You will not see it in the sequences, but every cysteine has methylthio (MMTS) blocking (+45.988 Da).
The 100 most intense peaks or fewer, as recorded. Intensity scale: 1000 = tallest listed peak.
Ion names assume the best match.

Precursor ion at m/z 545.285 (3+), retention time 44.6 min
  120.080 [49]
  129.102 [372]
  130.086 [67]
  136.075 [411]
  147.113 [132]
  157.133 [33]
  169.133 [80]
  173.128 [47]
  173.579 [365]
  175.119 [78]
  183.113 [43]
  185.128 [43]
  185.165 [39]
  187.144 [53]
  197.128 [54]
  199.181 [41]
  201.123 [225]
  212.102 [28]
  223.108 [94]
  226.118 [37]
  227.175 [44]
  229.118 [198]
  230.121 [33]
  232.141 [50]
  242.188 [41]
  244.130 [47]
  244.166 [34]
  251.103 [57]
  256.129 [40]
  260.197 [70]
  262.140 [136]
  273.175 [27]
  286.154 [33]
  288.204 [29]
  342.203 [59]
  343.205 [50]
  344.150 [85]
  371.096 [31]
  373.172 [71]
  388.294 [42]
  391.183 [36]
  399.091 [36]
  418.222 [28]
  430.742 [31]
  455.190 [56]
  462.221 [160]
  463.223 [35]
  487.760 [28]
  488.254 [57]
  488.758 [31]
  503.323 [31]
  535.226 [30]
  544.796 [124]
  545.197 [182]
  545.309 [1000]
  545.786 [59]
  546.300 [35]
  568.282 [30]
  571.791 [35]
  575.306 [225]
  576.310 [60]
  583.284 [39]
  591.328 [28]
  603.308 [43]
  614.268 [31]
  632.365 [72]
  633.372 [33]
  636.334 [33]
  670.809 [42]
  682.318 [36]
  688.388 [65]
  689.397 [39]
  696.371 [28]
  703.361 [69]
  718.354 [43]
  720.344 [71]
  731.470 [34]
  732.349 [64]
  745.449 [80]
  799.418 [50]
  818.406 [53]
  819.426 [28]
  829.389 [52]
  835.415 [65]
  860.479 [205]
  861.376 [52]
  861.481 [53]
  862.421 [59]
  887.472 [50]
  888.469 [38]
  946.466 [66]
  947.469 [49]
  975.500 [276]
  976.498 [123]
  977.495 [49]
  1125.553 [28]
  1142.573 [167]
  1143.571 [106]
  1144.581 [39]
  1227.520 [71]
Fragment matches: 129.102 (y1-H2O), 130.086 (y1-NH3), 136.075 (Imm-Y), 147.113 (y1), 223.108 (a2), 244.130 (y2-H2O), 251.103 (b2), 262.140 (y2), 373.172 (y3-H2O), 391.183 (y3), 455.190 (int(PNDQ)), 462.221 (y4), 463.223 (y4 13C), 571.791 (y10++), 575.306 (y5), 576.310 (y5 13C), 688.388 (y6), 689.397 (y6 13C), 799.418 (y7-NH3), 818.406 (b7), 946.466 (b8), 947.469 (b8 13C), 1125.553 (y10-NH3), 1142.573 (y10), 1143.571 (y10 13C), 1144.581 (y10 13C2)
Assignment: YSLKPNDQILAEDK, probability 99%
Chemical formula: C72H116N18O25; Calculated mass: 1632.8359 Da; Intensity explained: 32%; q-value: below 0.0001; Measured neutral mass: 1632.833 Da; Order not fixed by the main ion series: Y1-S2, L3-K4, P5-D7

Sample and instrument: The analysed material came from Mus musculus. The study compares the lacrimal gland proteome of a mouse model of Sjögren's disease and aqueous-deficient dry eye with wild-type control mice. Lacrimal glands from 38-week-old male NOD-derived NOR/LtJ mice and age- and sex-matched BALB/c controls were analysed by label-free quantitative proteomics. Experimental condition: material: lacrimal gland; strain: NOR/LtJ (NOD-derived); health: Sjögren's disease model (dry eye); time: 38 weeks of age; extract: urea lysate, S-Trap tryptic digest. Digest: trypsin. These are HCD spectra acquired on Orbitrap Fusion ETD.